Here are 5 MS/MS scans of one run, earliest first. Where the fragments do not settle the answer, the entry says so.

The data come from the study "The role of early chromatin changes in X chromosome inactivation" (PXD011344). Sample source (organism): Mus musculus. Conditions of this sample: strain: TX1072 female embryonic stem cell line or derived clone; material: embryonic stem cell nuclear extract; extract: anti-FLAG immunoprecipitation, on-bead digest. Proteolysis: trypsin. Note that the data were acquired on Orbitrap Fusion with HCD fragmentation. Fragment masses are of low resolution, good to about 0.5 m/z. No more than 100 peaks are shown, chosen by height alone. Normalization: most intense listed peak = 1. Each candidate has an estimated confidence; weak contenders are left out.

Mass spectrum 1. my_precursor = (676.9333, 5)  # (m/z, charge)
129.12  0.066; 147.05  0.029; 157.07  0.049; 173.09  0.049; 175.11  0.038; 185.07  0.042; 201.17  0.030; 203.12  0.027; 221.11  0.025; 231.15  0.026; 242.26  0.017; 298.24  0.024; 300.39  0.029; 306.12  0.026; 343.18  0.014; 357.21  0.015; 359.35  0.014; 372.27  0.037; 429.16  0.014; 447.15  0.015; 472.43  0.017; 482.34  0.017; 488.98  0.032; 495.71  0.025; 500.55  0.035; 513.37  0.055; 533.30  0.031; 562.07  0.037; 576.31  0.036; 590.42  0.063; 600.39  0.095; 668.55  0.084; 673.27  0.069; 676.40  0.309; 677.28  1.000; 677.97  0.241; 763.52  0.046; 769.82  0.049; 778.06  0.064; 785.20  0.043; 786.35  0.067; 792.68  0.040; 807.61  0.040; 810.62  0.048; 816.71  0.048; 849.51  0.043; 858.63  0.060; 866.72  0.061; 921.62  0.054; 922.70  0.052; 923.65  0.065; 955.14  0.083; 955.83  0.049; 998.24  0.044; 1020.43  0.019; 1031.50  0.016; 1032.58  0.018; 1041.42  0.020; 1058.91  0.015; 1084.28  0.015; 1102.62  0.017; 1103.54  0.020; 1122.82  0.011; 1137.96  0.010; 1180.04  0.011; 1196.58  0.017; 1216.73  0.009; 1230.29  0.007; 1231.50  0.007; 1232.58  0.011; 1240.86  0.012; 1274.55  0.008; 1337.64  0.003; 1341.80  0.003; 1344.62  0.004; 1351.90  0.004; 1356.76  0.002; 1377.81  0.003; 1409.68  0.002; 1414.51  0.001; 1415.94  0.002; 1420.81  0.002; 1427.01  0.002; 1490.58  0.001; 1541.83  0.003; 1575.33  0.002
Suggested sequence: LSSTETSQSQSSHEEFRQEVTGSSAVSPIRK as its M+1 isotope (90%)
Share of listed intensity explained: 17%
Fragment ions:
129.12 y1-H2O
147.05 y1
173.09 a2
201.17 b2
429.16 y8^2
513.37 y4
600.39 y5
673.27 prec-H2O^5
778.06 y21^3
849.51 y23^3
955.14 y26^3
1031.50 b10-H2O
1032.58 b10-NH3
1102.62 y11
1122.82 y20^2
1230.29 y22^2
1337.64 y24^2

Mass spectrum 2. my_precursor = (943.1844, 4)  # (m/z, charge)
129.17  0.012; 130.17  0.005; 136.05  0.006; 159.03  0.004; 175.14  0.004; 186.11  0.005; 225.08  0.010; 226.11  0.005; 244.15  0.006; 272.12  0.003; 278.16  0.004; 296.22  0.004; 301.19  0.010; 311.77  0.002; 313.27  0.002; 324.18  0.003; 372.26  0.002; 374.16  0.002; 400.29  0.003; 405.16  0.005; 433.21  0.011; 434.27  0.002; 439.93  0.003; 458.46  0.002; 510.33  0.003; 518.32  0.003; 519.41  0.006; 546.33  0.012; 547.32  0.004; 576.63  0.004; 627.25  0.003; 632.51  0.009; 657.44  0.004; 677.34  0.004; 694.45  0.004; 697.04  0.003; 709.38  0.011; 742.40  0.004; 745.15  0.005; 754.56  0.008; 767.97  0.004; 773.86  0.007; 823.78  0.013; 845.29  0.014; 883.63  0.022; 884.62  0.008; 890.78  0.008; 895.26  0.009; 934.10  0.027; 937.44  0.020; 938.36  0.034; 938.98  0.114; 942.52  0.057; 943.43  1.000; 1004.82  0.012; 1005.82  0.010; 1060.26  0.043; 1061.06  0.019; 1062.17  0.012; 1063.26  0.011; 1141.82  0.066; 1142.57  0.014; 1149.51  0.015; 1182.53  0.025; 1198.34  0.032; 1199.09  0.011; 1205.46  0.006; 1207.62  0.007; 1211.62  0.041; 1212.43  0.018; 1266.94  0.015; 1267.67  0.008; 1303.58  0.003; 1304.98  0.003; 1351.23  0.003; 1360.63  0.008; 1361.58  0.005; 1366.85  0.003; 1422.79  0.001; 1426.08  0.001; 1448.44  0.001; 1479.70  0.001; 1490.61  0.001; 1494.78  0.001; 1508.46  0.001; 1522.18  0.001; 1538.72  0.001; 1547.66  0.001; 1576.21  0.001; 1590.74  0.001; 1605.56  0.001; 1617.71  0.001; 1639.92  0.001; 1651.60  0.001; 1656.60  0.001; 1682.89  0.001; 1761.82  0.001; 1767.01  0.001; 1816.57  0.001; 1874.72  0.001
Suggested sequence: HSVSNGPRSDLIEDEELEDTGKGSEDEWEQVGPK as its M+1 isotope (80%); or HSVSN(+0.98)GPRSDLIEDEELEDTGKGSEDEWEQVGPK (5%)
The 1 Da shift has two readings: isotope or deamidation.
Fragment ions (first sequence):
129.17 y1-H2O
159.03 immonium W
225.08 b2
244.15 y2
296.22 a3
301.19 y3
324.18 b3
400.29 y4
510.33 y5-H2O
519.41 b10^2
632.51 b12^2
657.44 y6
697.04 b13^2
745.15 y13^2
754.56 b14^2
823.78 y15^2
883.63 b16^2
938.36 prec-H2O^4
1004.82 b18^2
1149.51 y31^3
1182.53 y32^3
1211.62 y33^3
1303.58 y11
1360.63 y12
1361.58 y12 iso1
1366.85 y24^2

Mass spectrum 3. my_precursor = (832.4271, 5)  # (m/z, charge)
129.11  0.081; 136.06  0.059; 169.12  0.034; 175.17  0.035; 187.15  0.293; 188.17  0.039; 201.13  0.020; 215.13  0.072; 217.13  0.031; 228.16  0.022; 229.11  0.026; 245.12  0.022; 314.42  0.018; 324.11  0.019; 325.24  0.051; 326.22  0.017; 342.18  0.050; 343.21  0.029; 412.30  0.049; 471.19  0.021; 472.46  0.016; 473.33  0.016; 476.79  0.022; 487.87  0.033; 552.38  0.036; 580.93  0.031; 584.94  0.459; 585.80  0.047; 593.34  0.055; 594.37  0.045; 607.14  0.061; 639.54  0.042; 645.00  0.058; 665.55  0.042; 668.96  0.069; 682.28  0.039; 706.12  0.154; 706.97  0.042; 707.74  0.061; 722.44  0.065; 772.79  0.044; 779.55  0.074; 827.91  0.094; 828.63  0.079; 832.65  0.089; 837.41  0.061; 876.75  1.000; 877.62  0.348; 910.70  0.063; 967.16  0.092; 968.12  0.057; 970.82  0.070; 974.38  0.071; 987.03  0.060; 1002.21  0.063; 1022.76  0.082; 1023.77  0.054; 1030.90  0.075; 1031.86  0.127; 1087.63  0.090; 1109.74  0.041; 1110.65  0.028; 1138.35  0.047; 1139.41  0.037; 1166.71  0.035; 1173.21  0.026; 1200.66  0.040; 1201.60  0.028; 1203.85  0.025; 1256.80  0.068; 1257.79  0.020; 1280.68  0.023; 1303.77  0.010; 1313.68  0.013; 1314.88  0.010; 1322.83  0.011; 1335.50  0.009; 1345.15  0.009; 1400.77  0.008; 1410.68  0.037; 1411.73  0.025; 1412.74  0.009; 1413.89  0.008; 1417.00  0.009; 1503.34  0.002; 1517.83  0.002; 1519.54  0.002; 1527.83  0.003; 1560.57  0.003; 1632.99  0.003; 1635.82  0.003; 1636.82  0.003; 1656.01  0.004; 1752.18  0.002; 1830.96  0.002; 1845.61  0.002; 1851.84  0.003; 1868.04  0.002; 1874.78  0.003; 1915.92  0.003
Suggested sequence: TIPVKSPNLSEIKFN(+0.98)SYNNAGMPPFPIIIHDEPSYAR (20%); or TIPVKSPN(+0.98)LSEIKFNSYNNAGMPPFPIIIHDEPSYAR (20%); or TIPVKSPNLSEIKFNSYNNAGMPPFPIIIHDEPSYAR as its M+1 isotope (15%); or TIPVKSPNLSEIKFNSYN(+0.98)NAGMPPFPIIIHDEPSYAR (10%)
Fragment ions (first sequence):
136.06 immonium Y
175.17 y1
187.15 a2
215.13 b2
228.16 y2-H2O
229.11 y2-NH3
487.87 y8^2
593.34 y5
706.12 y12^2
722.44 y6
779.55 y13^2
827.91 y14^2
876.75 y15^2
974.38 y8
1087.63 y9
1166.71 b11
1200.66 y10
1410.68 y12
1411.73 y12 iso1

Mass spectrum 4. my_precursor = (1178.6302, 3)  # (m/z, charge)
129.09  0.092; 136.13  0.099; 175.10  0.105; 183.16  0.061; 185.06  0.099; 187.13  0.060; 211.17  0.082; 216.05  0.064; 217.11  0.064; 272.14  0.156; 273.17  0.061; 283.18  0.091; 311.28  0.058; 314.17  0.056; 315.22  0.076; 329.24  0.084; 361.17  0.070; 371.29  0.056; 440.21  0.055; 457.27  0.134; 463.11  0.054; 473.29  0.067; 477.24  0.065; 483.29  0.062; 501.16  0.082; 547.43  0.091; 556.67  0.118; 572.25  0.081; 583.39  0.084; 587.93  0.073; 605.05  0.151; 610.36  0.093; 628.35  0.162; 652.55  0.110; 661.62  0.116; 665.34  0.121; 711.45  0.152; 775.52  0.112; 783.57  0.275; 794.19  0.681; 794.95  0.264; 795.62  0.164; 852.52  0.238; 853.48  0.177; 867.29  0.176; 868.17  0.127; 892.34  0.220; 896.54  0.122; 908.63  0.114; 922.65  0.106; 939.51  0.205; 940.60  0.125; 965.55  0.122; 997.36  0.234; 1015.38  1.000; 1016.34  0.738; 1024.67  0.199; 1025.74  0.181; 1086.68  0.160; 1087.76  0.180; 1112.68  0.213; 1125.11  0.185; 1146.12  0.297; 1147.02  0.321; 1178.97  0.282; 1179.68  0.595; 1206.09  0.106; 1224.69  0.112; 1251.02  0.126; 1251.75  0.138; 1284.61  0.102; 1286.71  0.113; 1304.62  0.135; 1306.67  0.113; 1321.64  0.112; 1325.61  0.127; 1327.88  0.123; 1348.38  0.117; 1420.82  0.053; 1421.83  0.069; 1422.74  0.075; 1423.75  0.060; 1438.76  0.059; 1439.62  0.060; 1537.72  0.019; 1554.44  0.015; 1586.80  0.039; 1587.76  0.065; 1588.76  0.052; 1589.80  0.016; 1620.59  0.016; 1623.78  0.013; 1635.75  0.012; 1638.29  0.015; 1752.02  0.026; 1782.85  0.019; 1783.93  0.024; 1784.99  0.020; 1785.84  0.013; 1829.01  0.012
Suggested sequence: RQANISLLQ(+0.98)SPLVGATTPVPGQSMFSPANIGQPR (60%); or RQANISLLQSPLVGATTPVPGQSMFSPANIGQPR as its M+1 isotope (25%)
The 1 Da shift has two readings: isotope or deamidation.
Fragment ions (first sequence):
129.09 a1
175.10 y1
272.14 y2
440.21 y4-NH3
457.27 y4
583.39 b5
711.45 b13^2
775.52 b15^2
783.57 b7
794.19 y15^2
852.52 y8
892.34 y17^2
896.54 b8
939.51 y9
940.60 y9 iso1
965.55 b19-H2O^2
1086.68 y10
1112.68 b10
1224.69 b24^2
1286.71 y12-H2O
1304.62 y12
1421.83 b13
1422.74 b13 iso1
1586.80 y15
1752.02 b17
1782.85 y17
1783.93 y17 iso1

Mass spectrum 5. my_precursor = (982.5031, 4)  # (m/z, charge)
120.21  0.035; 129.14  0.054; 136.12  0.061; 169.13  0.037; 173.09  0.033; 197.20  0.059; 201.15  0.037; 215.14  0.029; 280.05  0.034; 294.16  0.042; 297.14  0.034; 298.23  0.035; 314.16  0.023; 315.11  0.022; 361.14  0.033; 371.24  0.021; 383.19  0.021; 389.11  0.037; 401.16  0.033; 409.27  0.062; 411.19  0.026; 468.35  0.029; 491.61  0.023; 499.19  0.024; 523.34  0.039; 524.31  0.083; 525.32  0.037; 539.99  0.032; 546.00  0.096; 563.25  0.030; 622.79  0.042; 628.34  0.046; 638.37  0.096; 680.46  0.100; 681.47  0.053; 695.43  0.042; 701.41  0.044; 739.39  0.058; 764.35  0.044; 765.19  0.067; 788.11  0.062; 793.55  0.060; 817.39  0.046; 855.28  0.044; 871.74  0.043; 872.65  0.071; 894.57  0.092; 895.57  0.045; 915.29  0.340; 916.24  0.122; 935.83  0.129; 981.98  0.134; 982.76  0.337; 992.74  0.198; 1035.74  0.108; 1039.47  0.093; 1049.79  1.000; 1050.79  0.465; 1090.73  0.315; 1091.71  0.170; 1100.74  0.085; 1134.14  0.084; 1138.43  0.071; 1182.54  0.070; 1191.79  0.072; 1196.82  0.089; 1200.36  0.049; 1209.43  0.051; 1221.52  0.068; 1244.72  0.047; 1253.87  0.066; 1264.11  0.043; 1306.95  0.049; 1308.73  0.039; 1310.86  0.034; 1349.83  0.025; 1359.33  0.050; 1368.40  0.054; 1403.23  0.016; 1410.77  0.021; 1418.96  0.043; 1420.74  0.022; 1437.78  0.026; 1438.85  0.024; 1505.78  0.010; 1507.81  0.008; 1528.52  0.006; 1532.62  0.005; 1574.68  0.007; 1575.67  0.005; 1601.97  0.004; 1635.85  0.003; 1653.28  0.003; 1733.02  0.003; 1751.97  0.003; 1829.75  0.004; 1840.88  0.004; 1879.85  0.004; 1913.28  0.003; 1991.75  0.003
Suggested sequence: REDYFGITNLVEHPAQLNPPVDNDTPVTLGVYLTK as its M+1 isotope (40%); or REDYFGITNLVEHPAQLN(+0.98)PPVDNDTPVTLGVYLTK (30%); or REDYFGITNLVEHPAQLNPPVDN(+0.98)DTPVTLGVYLTK (10%)
Fragment ions (first sequence):
120.21 immonium F
136.12 immonium Y
201.15 b3^2
383.19 b3-H2O
401.16 b3
524.31 y4
525.32 y4 iso1
546.00 y10^2
680.46 y6
681.47 y6 iso1
788.11 b13^2
793.55 y7
894.57 y8
895.57 y8 iso1
915.29 y17^2
935.83 b16^2
992.74 b17^2
1049.79 b18^2
1090.73 y10
1091.71 y10 iso1
1191.79 y11
1253.87 b22^2
1308.73 b11
1310.86 b23^2
1368.40 b24^2
1418.96 b25^2
1437.78 b12
1438.85 b12 iso1